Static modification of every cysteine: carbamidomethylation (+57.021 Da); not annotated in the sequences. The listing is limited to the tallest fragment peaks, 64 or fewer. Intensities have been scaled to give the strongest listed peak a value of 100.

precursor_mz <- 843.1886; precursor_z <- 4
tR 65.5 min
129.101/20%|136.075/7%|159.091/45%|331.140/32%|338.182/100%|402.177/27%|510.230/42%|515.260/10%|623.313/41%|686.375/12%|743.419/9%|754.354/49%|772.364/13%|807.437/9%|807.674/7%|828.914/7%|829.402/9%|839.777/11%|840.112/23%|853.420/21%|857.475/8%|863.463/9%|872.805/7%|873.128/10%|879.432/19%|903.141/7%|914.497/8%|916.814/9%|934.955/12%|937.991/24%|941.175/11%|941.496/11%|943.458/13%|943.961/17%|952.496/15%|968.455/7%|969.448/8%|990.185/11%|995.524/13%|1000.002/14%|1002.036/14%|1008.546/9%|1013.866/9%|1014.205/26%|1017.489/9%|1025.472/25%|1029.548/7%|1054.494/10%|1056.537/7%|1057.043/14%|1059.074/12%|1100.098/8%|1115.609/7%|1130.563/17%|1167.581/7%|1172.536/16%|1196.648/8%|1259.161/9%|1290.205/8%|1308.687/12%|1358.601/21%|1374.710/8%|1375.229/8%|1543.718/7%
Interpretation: SGWALNMKELKLLQTIGKGEFGDVMLGDYR
ID confidence: very strong
Theoretical neutral mass: 3368.7261 Da; Precursor error: -0.2 ppm; Bond coverage: 20 of 29; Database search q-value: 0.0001; Source protein: Tyrosine-protein kinase CSK (CSK, P41240); Protein's organism: Homo sapiens; Measured neutral mass: 3368.725 Da; Order taken from the database: S1-W3, N6-E9, G17-K18, G19-E20, G27-D28, Y29-R30
Fragment assignments: {"136.08": "immonium Y", "159.09": "immonium W", "331.14": "b3", "338.18": "y2", "402.18": "b4", "510.23": "y4", "515.26": "b5", "623.31": "y5", "686.38": "b12²⁺", "754.35": "y6", "772.36": "y14²⁺", "828.91": "y15²⁺", "839.78": "b23³⁺", "840.11": "b23³⁺ isotope", "853.42": "y7", "857.48": "b15²⁺", "872.81": "b24³⁺", "879.43": "y16²⁺", "934.96": "y17-NH3²⁺", "943.46": "y17²⁺", "943.96": "y17²⁺ isotope", "952.50": "y25³⁺", "968.46": "y8", "990.19": "y26³⁺", "1000.00": "y18²⁺", "1013.87": "y27³⁺", "1014.21": "y27³⁺ isotope", "1017.49": "b9", "1025.47": "y9", "1056.54": "y19²⁺", "1057.04": "y19²⁺ isotope", "1130.56": "b10", "1172.54": "y10", "1259.16": "b23²⁺", "1308.69": "b24²⁺", "1358.60": "y12", "1543.72": "y14"}

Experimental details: The sample was taken from Homo sapiens. Recorded for this sample: strain: HAP1; material: cells; genotype: ADO knockout, transfected with JUNB-FLAG plasmid; health: chronic myelogenous leukemia derived cell line; treatment: non-targeting control siRNA; dose: 25 nM siRNA; medium: IMDM; extract: JUNB-FLAG immunoprecipitation (Flag-Trap), Arg-C digest. Fragmentation was carried out by HCD, with Orbitrap Eclipse as the instrument.